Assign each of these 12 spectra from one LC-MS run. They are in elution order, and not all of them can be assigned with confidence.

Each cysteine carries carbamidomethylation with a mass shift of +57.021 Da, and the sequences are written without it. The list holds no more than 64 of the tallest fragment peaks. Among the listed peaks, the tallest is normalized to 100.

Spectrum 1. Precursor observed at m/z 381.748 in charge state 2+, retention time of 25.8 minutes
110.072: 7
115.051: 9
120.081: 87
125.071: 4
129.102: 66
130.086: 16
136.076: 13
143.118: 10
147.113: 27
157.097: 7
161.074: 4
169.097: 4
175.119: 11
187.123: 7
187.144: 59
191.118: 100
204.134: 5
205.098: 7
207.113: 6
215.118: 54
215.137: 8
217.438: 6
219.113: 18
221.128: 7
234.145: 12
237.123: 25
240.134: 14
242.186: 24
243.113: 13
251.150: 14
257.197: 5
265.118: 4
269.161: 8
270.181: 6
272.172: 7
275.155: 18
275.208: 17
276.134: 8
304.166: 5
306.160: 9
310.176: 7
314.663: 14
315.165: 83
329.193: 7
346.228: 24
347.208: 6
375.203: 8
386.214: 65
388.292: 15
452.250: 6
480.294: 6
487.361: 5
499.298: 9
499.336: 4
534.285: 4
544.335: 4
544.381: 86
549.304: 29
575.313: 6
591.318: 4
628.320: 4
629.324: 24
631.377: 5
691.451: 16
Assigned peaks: 147.113 [y1] | 275.208 [y2] | 388.292 [y3] | 487.361 [y4] | 544.381 [y5] | 691.451 [y6] | 346.228 [y6++] | 219.113 [b2] | 276.134 [b3] | 375.203 [b4] | 129.102 [y1-H2O] | 130.086 [y1-NH3] | 257.197 [y2-H2O] | 191.118 [a2] | 347.208 [a4] | 270.181 [int. GVL] | 304.166 [int. FGV] | 120.081 [imm. F]
Peptide matches:
1) AFGVLKK	almost certain, 99%
Modifications: none
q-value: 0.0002
Protein match: fumarate hydratase (A0A0F7SL77)
Measured neutral mass: 761.481 Da
Order not shown by the fragments: none

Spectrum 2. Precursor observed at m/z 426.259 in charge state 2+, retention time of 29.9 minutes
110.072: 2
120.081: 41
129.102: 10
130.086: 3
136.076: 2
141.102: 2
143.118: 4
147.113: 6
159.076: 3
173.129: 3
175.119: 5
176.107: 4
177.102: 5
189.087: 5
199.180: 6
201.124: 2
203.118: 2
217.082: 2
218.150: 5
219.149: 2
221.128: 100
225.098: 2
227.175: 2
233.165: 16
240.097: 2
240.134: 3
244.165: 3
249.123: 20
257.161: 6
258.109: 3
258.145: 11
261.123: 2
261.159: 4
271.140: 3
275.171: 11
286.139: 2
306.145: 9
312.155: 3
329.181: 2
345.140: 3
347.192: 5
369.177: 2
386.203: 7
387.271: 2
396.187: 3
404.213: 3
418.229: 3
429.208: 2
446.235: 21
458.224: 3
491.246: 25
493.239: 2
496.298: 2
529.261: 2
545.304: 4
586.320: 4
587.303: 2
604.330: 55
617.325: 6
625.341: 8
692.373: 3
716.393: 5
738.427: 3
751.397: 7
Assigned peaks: 175.119 [y1] | 496.298 [y4] | 625.341 [y5] | 738.427 [y6] | 227.175 [b2] | 199.180 [a2] | 110.072 [imm. H]
Peptide matches:
1) ILEAIHR	highly likely, 90%
Modifications: none
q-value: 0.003
Protein match: Ribosomal protein S7 (A0A0F7SL29)
Measured neutral mass: 850.503 Da
Order not shown by the fragments: A4-H6

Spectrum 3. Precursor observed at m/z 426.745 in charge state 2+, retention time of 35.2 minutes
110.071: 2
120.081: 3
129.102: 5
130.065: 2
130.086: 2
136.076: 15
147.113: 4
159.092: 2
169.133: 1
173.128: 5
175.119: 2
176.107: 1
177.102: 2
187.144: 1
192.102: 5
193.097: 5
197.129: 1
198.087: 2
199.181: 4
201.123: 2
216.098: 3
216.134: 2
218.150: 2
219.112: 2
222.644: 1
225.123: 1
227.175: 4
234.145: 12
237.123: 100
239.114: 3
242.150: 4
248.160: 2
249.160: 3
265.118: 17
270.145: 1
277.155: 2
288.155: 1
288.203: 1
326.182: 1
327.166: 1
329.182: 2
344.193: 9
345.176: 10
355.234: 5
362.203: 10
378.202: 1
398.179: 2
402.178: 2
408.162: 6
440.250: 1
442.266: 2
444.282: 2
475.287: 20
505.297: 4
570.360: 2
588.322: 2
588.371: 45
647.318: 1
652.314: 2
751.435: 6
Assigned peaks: 147.113 [y1] | 234.145 [y2] | 362.203 [y3] | 475.287 [y4] | 588.371 [y5] | 751.435 [y6] | 265.118 [b2] | 378.202 [b3] | 129.102 [y1-H2O] | 130.086 [y1-NH3] | 216.134 [y2-H2O] | 344.193 [y3-H2O] | 345.176 [y3-NH3] | 570.360 [y5-H2O] | 237.123 [a2] | 198.087 [int. QS-H2O] | 199.181 [int. LL-CO] | 216.098 [int. QS] | 227.175 [int. LL] | 242.150 [int. LQ] | 249.160 [int. YL-CO] | 277.155 [int. YL] | 329.182 [int. LQS] | 355.234 [int. LLQ] | 442.266 [int. LLQS] | 136.076 [imm. Y]
Peptide matches:
1) TYLLQSK	almost certain, 99%
Modifications: none
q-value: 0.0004
Protein match: Tryptophan synthase (A0A0F7SQ36)
Measured neutral mass: 851.475 Da
Order not shown by the fragments: none

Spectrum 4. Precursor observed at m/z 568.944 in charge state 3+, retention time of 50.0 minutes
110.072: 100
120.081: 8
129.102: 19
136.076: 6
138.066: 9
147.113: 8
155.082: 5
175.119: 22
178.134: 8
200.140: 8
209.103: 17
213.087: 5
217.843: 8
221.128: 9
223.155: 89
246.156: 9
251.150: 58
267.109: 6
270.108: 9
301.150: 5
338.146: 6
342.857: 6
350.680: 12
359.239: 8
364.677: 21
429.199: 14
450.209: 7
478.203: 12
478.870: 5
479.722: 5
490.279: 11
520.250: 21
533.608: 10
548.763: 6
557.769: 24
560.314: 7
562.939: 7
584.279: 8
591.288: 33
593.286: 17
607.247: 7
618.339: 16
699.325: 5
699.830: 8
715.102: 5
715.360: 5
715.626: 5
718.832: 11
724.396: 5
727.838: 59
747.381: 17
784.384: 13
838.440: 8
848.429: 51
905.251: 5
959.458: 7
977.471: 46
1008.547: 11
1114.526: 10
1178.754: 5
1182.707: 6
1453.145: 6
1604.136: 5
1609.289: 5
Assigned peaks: 175.119 [y1] | 246.156 [y2] | 359.239 [y3] | 490.279 [y4] | 618.339 [y5] | 747.381 [y6] | 848.429 [y7] | 977.471 [y8] | 1114.526 [y9] | 557.769 [y9++] | 593.286 [y10++] | 699.325 [y12++] | 727.838 [y13++] | 784.384 [y14++] | 251.150 [b2] | 520.250 [b5] | 591.288 [b6] | 364.677 [b7++] | 429.199 [b8++] | 479.722 [b9++] | 959.458 [y8-H2O] | 548.763 [y9-H2O++] | 584.279 [y10-H2O++] | 718.832 [y13-H2O++] | 223.155 [a2] | 562.939 [p-H2O+++] | 155.082 [int. GP] | 209.103 [int. AH] | 213.087 [int. PD] | 267.109 [int. HE] | 270.108 [int. GPD] | 338.146 [int. AHE] | 110.072 [imm. H] | 699.830 [y12++ iso1]
Peptide matches:
1) HIGPDAHETEQMLAR	almost certain, 99%
Modifications: none
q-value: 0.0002
Protein match: Glycine cleavage system P protein (A0A0F7SPZ1)
Measured neutral mass: 1703.810 Da
Order not shown by the fragments: P4-D5

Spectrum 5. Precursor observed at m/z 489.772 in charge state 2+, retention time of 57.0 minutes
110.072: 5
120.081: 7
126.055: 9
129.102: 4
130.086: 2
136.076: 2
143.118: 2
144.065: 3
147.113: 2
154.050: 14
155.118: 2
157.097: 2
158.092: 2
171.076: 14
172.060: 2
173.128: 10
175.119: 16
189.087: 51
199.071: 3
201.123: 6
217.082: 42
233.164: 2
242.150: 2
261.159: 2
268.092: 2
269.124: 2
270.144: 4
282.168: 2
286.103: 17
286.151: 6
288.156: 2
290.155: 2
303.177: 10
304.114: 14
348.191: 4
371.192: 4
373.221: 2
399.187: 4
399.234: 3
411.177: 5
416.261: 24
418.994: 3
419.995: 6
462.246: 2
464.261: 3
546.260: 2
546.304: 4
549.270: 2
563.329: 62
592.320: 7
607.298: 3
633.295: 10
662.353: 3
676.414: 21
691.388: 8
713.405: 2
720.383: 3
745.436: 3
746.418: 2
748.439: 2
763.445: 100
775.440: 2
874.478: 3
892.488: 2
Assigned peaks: 175.119 [y1] | 464.261 [y4] | 592.320 [y5] | 691.388 [y6] | 288.156 [b3] | 158.092 [y1-NH3] | 874.478 [y8-NH3] | 270.144 [b3-H2O] | 120.081 [imm. F]
Peptide matches:
1) SSIVQAAFR	more likely than not, 70%
2) STVLKQM[+15.9949]R	less likely, 15%
Measured neutral mass: 977.529 Da
Another precursor seems to contribute: SESLFLQR (2+), giving 217.082 [b2] | 303.177 [y2] | 304.114 [b3] | 416.261 [y3] | 563.329 [y4] | 676.414 [y5] | 763.445 [y6] | 892.488 [y7]

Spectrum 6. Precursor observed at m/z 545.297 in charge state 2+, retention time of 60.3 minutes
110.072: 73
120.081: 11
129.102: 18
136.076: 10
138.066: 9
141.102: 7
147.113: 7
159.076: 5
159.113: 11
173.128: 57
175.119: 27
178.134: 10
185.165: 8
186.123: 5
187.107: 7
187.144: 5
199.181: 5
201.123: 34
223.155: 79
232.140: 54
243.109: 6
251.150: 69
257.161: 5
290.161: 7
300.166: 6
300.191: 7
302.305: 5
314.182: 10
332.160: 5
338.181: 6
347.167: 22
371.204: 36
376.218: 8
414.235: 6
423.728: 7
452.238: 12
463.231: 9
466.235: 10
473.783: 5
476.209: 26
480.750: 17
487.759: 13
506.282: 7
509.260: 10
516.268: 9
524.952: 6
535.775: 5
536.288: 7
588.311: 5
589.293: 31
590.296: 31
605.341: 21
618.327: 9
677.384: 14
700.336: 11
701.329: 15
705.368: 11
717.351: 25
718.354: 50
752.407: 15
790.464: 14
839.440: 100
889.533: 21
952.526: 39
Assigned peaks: 175.119 [y1] | 605.341 [y5] | 752.407 [y6] | 839.440 [y7] | 952.526 [y8] | 251.150 [b2] | 338.181 [b3] | 257.161 [y2-NH3] | 588.311 [y5-NH3] | 223.155 [a2] | 536.288 [p-H2O++] | 332.160 [int. SFP] | 110.072 [imm. H] | 120.081 [imm. F] | 136.076 [imm. Y]
Peptide matches:
1) HLSFPAYVR	almost certain, 99%
Modifications: none
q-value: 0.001
Protein match: Nuclear protein localization protein 4 (A0A0F7SKX8)
Measured neutral mass: 1088.579 Da
Order not shown by the fragments: P5-V8
Another precursor seems to contribute: TVVLTSLTAGK (2+), giving 147.113 [y1] | 201.123 [b2] | 300.191 [b3] | 376.218 [y4] | 677.384 [y7] | 790.464 [y8] | 889.533 [y9]

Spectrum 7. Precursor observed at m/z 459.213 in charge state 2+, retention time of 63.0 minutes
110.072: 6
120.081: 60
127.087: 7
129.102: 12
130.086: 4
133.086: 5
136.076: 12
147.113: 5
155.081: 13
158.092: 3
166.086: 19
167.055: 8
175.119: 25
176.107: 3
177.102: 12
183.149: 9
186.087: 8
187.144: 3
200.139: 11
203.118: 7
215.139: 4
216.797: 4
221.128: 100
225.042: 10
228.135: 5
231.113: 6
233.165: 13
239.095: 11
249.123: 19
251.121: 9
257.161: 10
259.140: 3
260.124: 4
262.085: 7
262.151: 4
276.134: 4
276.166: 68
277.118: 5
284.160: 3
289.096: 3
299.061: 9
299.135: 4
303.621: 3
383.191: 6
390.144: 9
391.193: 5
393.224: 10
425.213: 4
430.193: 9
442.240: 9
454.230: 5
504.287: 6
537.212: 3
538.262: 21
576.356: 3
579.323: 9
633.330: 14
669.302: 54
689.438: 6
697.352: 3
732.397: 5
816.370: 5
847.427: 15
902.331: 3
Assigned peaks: 175.119 [y1] | 276.166 [y2] | 391.193 [y3] | 538.262 [y4] | 669.302 [y5] | 816.370 [y6] | 249.123 [b2] | 158.092 [y1-NH3] | 259.140 [y2-NH3] | 231.113 [b2-H2O] | 221.128 [a2] | 120.081 [imm. F]
Peptide matches:
1) TFMFDTR	almost certain, 99%
Modifications: none
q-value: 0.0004
Protein match: Dynactin subunit 4 (A0A0F7SSP0)
Measured neutral mass: 916.411 Da
Order not shown by the fragments: none

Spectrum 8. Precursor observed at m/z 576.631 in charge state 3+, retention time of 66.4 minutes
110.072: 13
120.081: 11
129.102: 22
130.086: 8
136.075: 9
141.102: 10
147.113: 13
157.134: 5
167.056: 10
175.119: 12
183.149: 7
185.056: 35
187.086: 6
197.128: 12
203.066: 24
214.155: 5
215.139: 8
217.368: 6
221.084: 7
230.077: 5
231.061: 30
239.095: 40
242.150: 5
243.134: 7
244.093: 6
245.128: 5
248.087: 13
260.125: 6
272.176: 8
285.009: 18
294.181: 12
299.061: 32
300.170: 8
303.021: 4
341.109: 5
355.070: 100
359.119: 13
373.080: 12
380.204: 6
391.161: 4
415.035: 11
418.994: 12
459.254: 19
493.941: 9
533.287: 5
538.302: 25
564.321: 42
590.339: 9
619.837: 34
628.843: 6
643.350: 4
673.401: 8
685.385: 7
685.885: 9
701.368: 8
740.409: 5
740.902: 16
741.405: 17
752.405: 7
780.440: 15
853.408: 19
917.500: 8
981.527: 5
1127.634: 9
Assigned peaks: 147.113 [y1] | 294.181 [y2] | 538.302 [y4] | 780.440 [y5] | 917.500 [y6] | 459.254 [y6++] | 1127.634 [y8] | 564.321 [y8++] | 628.843 [y9++] | 685.385 [y10++] | 231.061 [b2] | 359.119 [b3] | 129.102 [y1-H2O] | 130.086 [y1-NH3] | 619.837 [y9-H2O++] | 740.409 [y11-H2O++] | 740.902 [y11-NH3++] | 341.109 [b3-H2O] | 203.066 [a2] | 590.339 [int. PLHK[+114.0429]] | 110.072 [imm. H] | 120.081 [imm. F] | 685.885 [y10++ iso1] | 741.405 [y11-NH3++ iso1]
Peptide matches:
1) DDQIEPLHK[+114.0429]PFFK	almost certain, 99%
Modifications: a diglycine remnant of ubiquitin on K9
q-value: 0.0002
Protein match: Na /dicarboxylate, Na /tricarboxylate and phosphate transporters (A0A0F7SPD6)
Measured neutral mass: 1726.871 Da
Order not shown by the fragments: P6-L7, P10-F11

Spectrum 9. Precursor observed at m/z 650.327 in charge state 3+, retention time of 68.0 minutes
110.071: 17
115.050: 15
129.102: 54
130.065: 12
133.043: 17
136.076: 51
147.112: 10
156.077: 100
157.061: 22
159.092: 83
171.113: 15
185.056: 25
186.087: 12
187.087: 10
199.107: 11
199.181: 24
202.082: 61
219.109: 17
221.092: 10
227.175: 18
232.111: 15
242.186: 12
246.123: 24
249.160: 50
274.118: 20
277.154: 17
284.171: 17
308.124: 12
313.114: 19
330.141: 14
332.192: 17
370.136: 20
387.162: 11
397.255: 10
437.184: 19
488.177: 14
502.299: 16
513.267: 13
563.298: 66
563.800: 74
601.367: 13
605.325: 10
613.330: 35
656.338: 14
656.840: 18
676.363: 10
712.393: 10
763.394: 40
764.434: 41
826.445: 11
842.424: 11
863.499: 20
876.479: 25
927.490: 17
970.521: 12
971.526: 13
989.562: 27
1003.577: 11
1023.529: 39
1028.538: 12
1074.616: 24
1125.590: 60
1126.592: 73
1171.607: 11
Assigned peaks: 147.112 [y1] | 605.325 [y4] | 676.363 [y5] | 763.394 [y6] | 876.479 [y7] | 989.562 [y8] | 129.102 [y1-H2O]
Peptide matches:
1) MSLNDDNAVLLSAK[+114.0429]ESK	more likely than not, 80%
2) MSLNDDNAVLLSAKESK[+114.0429]	less likely, 10%
Protein match: Metal resistance protein ycf1 (A0A0F7SQ09)
Measured neutral mass: 1947.959 Da
Another precursor seems to contribute: LYCVYVAVGQK (2+), giving 277.154 [b2] | 332.192 [y3] | 437.184 [b3] | 502.299 [y5] | 601.367 [y6] | 764.434 [y7] | 863.499 [y8] | 1023.529 [y9]

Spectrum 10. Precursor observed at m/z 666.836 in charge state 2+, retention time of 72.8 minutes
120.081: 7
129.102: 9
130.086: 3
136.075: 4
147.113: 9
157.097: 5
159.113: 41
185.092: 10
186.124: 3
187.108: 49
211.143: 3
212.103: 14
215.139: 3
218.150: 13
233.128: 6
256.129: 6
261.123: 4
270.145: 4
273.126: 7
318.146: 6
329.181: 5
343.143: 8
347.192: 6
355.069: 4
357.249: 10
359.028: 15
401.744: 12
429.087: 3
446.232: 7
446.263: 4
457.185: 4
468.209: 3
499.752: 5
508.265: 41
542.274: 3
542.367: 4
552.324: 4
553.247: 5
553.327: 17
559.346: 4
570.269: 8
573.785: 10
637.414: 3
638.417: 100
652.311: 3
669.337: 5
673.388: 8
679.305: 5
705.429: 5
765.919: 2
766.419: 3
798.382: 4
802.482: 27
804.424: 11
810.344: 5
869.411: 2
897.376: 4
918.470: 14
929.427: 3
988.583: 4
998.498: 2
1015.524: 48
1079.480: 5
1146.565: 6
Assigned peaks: 147.113 [y1] | 218.150 [y2] | 347.192 [y3] | 446.263 [y4] | 559.346 [y5] | 673.388 [y6] | 804.424 [y7] | 918.470 [y8] | 1015.524 [y9] | 508.265 [y9++] | 1146.565 [y10] | 573.785 [y10++] | 187.108 [b2] | 318.146 [b3] | 129.102 [y1-H2O] | 130.086 [y1-NH3] | 329.181 [y3-H2O] | 998.498 [y9-NH3] | 499.752 [y9-NH3++] | 159.113 [a2] | 212.103 [int. PN] | 343.143 [int. MPN] | 457.185 [int. PNMN] | 570.269 [int. PNMNL] | 669.337 [int. PNMNLV]
Peptide matches:
1) SVMPNMNLVEAK	almost certain, 99%
Modifications: none
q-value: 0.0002
Protein match: -like protein (A0A0F7SR54)
Measured neutral mass: 1331.657 Da
Order not shown by the fragments: S1-V2
Another precursor seems to contribute: SPAPDPNMSLSVPYGKPLK (3+), giving 185.092 [b2] | 256.129 [b3] | 357.249 [y3] | 468.209 [b5] | 542.367 [y5] | 679.305 [b7] | 705.429 [y6] | 802.482 [y7] | 810.344 [b8] | 897.376 [b9] | 988.583 [y9]

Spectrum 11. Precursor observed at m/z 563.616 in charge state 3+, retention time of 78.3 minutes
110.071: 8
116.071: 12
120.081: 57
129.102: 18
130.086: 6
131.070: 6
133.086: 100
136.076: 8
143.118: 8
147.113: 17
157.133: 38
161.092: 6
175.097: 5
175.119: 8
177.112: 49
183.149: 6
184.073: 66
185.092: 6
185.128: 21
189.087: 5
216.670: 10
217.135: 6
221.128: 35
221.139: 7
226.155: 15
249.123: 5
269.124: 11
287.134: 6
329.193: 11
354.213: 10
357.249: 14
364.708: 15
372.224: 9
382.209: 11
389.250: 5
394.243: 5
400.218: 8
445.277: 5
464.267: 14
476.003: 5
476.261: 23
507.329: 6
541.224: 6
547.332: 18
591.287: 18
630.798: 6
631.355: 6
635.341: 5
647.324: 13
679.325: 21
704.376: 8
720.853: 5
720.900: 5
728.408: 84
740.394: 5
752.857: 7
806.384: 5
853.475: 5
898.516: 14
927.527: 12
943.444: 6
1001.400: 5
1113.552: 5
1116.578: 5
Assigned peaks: 147.113 [y1] | 357.249 [y3] | 806.384 [y7] | 943.444 [y8] | 1113.552 [y10] | 630.798 [y11++] | 679.325 [y12++] | 752.857 [y13++] | 185.128 [b2] | 129.102 [y1-H2O] | 130.086 [y1-NH3] | 647.324 [y12-CH4SO++] | 720.853 [y13-CH4SO++] | 157.133 [a2] | 110.071 [imm. H] | 120.081 [imm. F]
Peptide matches:
1) ALFPM[+15.9949]GLHCTGMPIK	almost certain, 99%
Modifications: oxidation on M5
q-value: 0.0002
Protein match: leucine--tRNA ligase (A0A0F7SJW3)
Measured neutral mass: 1687.826 Da
Order not shown by the fragments: A1-L2, G6-L7, C9-M12, P13-I14
Another precursor seems to contribute: GATGLPWQGLK (2+), giving 287.134 [b4] | 400.218 [b5] | 445.277 [y4] | 631.355 [y5] | 728.408 [y6] | 898.516 [y8]

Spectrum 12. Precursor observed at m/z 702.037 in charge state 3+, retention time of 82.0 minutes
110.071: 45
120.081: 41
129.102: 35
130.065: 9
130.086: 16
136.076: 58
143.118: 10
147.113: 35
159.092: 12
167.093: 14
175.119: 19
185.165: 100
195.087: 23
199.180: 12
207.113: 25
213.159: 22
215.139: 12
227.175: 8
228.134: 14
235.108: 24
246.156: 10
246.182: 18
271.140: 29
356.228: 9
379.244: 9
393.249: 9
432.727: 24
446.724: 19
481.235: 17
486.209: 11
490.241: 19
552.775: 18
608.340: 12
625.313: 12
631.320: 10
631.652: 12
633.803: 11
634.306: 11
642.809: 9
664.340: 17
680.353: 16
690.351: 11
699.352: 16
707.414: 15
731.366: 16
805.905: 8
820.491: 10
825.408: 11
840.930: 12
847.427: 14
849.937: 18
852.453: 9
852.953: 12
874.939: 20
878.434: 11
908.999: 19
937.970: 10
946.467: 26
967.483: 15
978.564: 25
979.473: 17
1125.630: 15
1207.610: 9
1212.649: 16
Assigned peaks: 147.113 [y1] | 246.182 [y2] | 393.249 [y3] | 608.340 [y5] | 707.414 [y6] | 820.491 [y7] | 978.564 [y9] | 1125.630 [y10] | 946.467 [y17++] | 631.320 [y17+++] | 664.340 [y18+++] | 213.159 [b2] | 446.724 [b8++] | 979.473 [b9] | 490.241 [b9++] | 642.809 [b12++] | 699.352 [b13++] | 805.905 [b15++] | 129.102 [y1-H2O] | 130.086 [y1-NH3] | 840.930 [y15-NH3++] | 937.970 [y17-NH3++] | 680.353 [b6-H2O] | 481.235 [b9-H2O++] | 633.803 [b12-H2O++] | 690.351 [b13-H2O++] | 847.427 [b16-H2O++] | 185.165 [a2] | 167.093 [int. GH-CO] | 195.087 [int. GH] | 207.113 [int. SF-CO] | 215.139 [int. TL] | 235.108 [int. SF] | 486.209 [int. GHYQ] | 110.071 [imm. H] | 120.081 [imm. F] | 136.076 [imm. Y] | 631.652 [y17+++ iso1] | 634.306 [b12-H2O++ iso1]
Peptide matches:
1) LVGHYQGHSFGTLVNTFVK	almost certain, 99%
Modifications: none
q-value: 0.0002
Protein match: 1,4-benzoquinone reductase-like (A0A0F7SUQ2)
Measured neutral mass: 2103.089 Da
Order not shown by the fragments: G3-H8, G11-T12

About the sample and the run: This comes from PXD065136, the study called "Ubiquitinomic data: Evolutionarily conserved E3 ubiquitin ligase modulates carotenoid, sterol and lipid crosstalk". The sample was taken from Phaffia rhodozyma. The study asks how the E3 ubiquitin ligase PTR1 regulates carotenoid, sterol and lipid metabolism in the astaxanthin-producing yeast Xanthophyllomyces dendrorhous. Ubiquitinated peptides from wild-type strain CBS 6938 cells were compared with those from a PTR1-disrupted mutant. Recorded for this sample: strain: CBS 6938; genotype: wild type; material: cells; time: 12 h culture; extract: K-ε-GG ubiquitin remnant peptide enrichment. Protein cleavage by trypsin. Note that the data were acquired on Q Exactive HF-X with HCD fragmentation.